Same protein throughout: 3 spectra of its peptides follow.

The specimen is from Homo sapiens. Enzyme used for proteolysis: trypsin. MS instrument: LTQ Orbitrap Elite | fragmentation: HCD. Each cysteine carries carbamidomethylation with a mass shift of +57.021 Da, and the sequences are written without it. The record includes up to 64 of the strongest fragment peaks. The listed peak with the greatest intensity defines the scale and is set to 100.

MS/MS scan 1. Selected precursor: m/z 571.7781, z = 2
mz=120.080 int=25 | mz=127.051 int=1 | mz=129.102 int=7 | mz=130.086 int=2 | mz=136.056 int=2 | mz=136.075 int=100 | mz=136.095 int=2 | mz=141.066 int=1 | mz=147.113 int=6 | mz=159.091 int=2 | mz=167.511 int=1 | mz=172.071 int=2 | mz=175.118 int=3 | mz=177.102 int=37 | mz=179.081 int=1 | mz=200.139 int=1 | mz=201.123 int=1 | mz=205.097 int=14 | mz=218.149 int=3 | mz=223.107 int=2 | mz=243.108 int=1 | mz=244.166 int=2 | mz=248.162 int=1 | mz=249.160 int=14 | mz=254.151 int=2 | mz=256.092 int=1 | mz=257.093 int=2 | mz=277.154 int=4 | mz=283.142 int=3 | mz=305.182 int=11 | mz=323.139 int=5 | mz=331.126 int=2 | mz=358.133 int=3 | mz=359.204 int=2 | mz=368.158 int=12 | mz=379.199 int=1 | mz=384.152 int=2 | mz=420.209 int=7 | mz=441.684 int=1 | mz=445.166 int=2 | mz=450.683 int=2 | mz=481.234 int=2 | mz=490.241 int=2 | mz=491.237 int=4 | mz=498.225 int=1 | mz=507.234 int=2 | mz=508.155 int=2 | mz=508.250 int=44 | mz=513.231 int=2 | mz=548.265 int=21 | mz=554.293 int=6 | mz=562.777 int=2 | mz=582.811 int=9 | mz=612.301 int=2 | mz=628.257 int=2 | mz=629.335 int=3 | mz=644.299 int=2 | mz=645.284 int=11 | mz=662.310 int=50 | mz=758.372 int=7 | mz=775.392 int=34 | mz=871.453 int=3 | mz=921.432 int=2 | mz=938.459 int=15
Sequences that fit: {"GFYLNGADSAK": "secure"}
Peak assignments:
mz=120.080 int=25 <Imm-F> | mz=127.051 int=1 <unknown> | mz=129.102 int=7 <y1-H2O> | mz=130.086 int=2 <y1-NH3> | mz=136.056 int=2 <unknown> | mz=136.075 int=100 <Imm-Y> | mz=136.095 int=2 <unknown> | mz=141.066 int=1 <unknown> | mz=147.113 int=6 <y1> | mz=159.091 int=2 <unknown> | mz=167.511 int=1 <unknown> | mz=172.071 int=2 <int(NG)> | mz=175.118 int=3 <unknown> | mz=177.102 int=37 <a2> | mz=179.081 int=1 <unknown> | mz=200.139 int=1 <y2-H2O> | mz=201.123 int=1 <y2-NH3> | mz=205.097 int=14 <b2> | mz=218.149 int=3 <y2> | mz=223.107 int=2 <unknown> | mz=243.108 int=1 <int(NGA)> | mz=244.166 int=2 <unknown> | mz=248.162 int=1 <unknown> | mz=249.160 int=14 <int(YL-CO)> | mz=254.151 int=2 <unknown> | mz=256.092 int=1 <unknown> | mz=257.093 int=2 <unknown> | mz=277.154 int=4 <int(YL)> | mz=283.142 int=3 <unknown> | mz=305.182 int=11 <y3> | mz=323.139 int=5 <unknown> | mz=331.126 int=2 <int(GADS)> | mz=358.133 int=3 <int(NGAD)> | mz=359.204 int=2 <unknown> | mz=368.158 int=12 <b3> | mz=379.199 int=1 <y8-H2O++> | mz=384.152 int=2 <unknown> | mz=420.209 int=7 <y4> | mz=441.684 int=1 <unknown> | mz=445.166 int=2 <unknown> | mz=450.683 int=2 <unknown> | mz=481.234 int=2 <unknown> | mz=490.241 int=2 <unknown> | mz=491.237 int=4 <unknown> | mz=498.225 int=1 <unknown> | mz=507.234 int=2 <unknown> | mz=508.155 int=2 <unknown> | mz=508.250 int=44 <unknown> | mz=513.231 int=2 <unknown> | mz=548.265 int=21 <y6> | mz=554.293 int=6 <unknown> | mz=562.777 int=2 <p-H2O++> | mz=582.811 int=9 <unknown> | mz=612.301 int=2 <unknown> | mz=628.257 int=2 <unknown> | mz=629.335 int=3 <unknown> | mz=644.299 int=2 <y7-H2O> | mz=645.284 int=11 <y7-NH3> | mz=662.310 int=50 <y7> | mz=758.372 int=7 <y8-NH3> | mz=775.392 int=34 <y8> | mz=871.453 int=3 <unknown> | mz=921.432 int=2 <y9-NH3> | mz=938.459 int=15 <y9>

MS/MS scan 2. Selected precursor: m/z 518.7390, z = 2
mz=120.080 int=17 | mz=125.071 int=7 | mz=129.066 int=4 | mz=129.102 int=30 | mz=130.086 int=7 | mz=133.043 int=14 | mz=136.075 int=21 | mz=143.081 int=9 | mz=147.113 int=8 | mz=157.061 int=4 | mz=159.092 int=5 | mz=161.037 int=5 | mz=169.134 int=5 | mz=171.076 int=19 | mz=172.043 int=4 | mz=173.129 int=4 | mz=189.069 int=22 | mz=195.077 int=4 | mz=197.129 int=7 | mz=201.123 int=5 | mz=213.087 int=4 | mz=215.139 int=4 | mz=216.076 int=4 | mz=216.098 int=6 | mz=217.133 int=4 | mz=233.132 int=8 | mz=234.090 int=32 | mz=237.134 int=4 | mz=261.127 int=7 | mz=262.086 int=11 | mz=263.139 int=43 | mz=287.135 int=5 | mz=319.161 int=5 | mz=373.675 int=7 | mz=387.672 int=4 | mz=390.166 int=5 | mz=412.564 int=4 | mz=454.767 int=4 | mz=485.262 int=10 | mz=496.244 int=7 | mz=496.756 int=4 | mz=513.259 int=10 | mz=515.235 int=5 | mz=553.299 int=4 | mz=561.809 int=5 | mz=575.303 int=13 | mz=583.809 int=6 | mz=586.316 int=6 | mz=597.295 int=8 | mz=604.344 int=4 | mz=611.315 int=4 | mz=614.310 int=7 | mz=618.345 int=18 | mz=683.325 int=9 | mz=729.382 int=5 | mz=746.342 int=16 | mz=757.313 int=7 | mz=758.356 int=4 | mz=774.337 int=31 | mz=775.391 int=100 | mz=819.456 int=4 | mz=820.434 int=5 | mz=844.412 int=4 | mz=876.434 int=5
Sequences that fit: {"CTPRVCPF": "probable"}
Peak assignments:
mz=120.080 int=17 <Imm-F> | mz=125.071 int=7 <unknown> | mz=129.066 int=4 <unknown> | mz=129.102 int=30 <unknown> | mz=130.086 int=7 <unknown> | mz=133.043 int=14 <a1> | mz=136.075 int=21 <unknown> | mz=143.081 int=9 <unknown> | mz=147.113 int=8 <unknown> | mz=157.061 int=4 <unknown> | mz=159.092 int=5 <unknown> | mz=161.037 int=5 <unknown> | mz=169.134 int=5 <unknown> | mz=171.076 int=19 <unknown> | mz=172.043 int=4 <unknown> | mz=173.129 int=4 <unknown> | mz=189.069 int=22 <unknown> | mz=195.077 int=4 <unknown> | mz=197.129 int=7 <unknown> | mz=201.123 int=5 <unknown> | mz=213.087 int=4 <unknown> | mz=215.139 int=4 <unknown> | mz=216.076 int=4 <unknown> | mz=216.098 int=6 <unknown> | mz=217.133 int=4 <unknown> | mz=233.132 int=8 <unknown> | mz=234.090 int=32 <a2> | mz=237.134 int=4 <unknown> | mz=261.127 int=7 <unknown> | mz=262.086 int=11 <b2> | mz=263.139 int=43 <y2> | mz=287.135 int=5 <unknown> | mz=319.161 int=5 <unknown> | mz=373.675 int=7 <unknown> | mz=387.672 int=4 <b6++> | mz=390.166 int=5 <unknown> | mz=412.564 int=4 <unknown> | mz=454.767 int=4 <unknown> | mz=485.262 int=10 <unknown> | mz=496.244 int=7 <unknown> | mz=496.756 int=4 <unknown> | mz=513.259 int=10 <int(PRVC)> | mz=515.235 int=5 <b4> | mz=553.299 int=4 <unknown> | mz=561.809 int=5 <unknown> | mz=575.303 int=13 <unknown> | mz=583.809 int=6 <unknown> | mz=586.316 int=6 <a5> | mz=597.295 int=8 <unknown> | mz=604.344 int=4 <unknown> | mz=611.315 int=4 <unknown> | mz=614.310 int=7 <b5> | mz=618.345 int=18 <unknown> | mz=683.325 int=9 <unknown> | mz=729.382 int=5 <unknown> | mz=746.342 int=16 <a6> | mz=757.313 int=7 <b6-NH3> | mz=758.356 int=4 <y6-NH3> | mz=774.337 int=31 <b6> | mz=775.391 int=100 <y6> | mz=819.456 int=4 <unknown> | mz=820.434 int=5 <unknown> | mz=844.412 int=4 <unknown> | mz=876.434 int=5 <y7>

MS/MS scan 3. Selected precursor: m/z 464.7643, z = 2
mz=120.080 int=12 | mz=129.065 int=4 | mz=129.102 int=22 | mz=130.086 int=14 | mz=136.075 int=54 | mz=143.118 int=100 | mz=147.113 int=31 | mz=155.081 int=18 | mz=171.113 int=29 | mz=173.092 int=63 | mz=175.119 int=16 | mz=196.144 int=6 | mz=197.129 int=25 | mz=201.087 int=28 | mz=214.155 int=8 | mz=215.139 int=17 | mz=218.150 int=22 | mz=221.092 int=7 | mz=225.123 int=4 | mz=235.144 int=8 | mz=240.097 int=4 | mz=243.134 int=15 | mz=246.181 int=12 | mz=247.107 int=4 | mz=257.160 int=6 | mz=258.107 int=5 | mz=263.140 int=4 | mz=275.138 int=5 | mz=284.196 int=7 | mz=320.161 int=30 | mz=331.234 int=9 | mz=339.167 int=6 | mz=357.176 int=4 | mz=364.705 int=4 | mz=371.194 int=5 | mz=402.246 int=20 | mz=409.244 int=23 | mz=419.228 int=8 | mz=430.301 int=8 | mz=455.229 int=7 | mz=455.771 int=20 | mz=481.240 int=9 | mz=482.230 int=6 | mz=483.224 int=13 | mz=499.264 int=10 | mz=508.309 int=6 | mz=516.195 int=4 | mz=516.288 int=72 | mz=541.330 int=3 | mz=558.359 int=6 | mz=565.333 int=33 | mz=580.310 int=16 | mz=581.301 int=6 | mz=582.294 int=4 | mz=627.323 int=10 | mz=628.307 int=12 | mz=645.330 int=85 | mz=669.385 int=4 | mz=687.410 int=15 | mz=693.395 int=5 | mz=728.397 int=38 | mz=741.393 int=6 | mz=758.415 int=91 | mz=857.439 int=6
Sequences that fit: {"GILENGAVR": "secure"}
Peak assignments:
mz=120.080 int=12 <unknown> | mz=129.065 int=4 <int(GA)> | mz=129.102 int=22 <unknown> | mz=130.086 int=14 <unknown> | mz=136.075 int=54 <unknown> | mz=143.118 int=100 <a2> | mz=147.113 int=31 <unknown> | mz=155.081 int=18 <unknown> | mz=171.113 int=29 <b2> | mz=173.092 int=63 <unknown> | mz=175.119 int=16 <y1> | mz=196.144 int=6 <unknown> | mz=197.129 int=25 <unknown> | mz=201.087 int=28 <unknown> | mz=214.155 int=8 <unknown> | mz=215.139 int=17 <int(LE-CO)> | mz=218.150 int=22 <unknown> | mz=221.092 int=7 <unknown> | mz=225.123 int=4 <int(LE-H2O)> | mz=235.144 int=8 <unknown> | mz=240.097 int=4 <unknown> | mz=243.134 int=15 <int(LE)> | mz=246.181 int=12 <unknown> | mz=247.107 int=4 <unknown> | mz=257.160 int=6 <y2-NH3> | mz=258.107 int=5 <unknown> | mz=263.140 int=4 <unknown> | mz=275.138 int=5 <unknown> | mz=284.196 int=7 <b3> | mz=320.161 int=30 <unknown> | mz=331.234 int=9 <unknown> | mz=339.167 int=6 <int(LEN-H2O)> | mz=357.176 int=4 <int(LEN)> | mz=364.705 int=4 <unknown> | mz=371.194 int=5 <y7-NH3++> | mz=402.246 int=20 <y4> | mz=409.244 int=23 <unknown> | mz=419.228 int=8 <unknown> | mz=430.301 int=8 <unknown> | mz=455.229 int=7 <unknown> | mz=455.771 int=20 <unknown> | mz=481.240 int=9 <unknown> | mz=482.230 int=6 <unknown> | mz=483.224 int=13 <unknown> | mz=499.264 int=10 <y5-NH3> | mz=508.309 int=6 <unknown> | mz=516.195 int=4 <unknown> | mz=516.288 int=72 <y5> | mz=541.330 int=3 <unknown> | mz=558.359 int=6 <unknown> | mz=565.333 int=33 <unknown> | mz=580.310 int=16 <unknown> | mz=581.301 int=6 <unknown> | mz=582.294 int=4 <unknown> | mz=627.323 int=10 <y6-H2O> | mz=628.307 int=12 <y6-NH3> | mz=645.330 int=85 <y6> | mz=669.385 int=4 <unknown> | mz=687.410 int=15 <unknown> | mz=693.395 int=5 <unknown> | mz=728.397 int=38 <unknown> | mz=741.393 int=6 <y7-NH3> | mz=758.415 int=91 <y7> | mz=857.439 int=6 <unknown>

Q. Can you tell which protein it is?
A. Beta-2-glycoprotein 1 (APOH, P02749).

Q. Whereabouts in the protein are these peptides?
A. CTPRVCPF (79-86), GILENGAVR (88-96), GFYLNGADSAK (113-123).

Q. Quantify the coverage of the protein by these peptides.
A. covered=28; length=345 residues; coverage=8%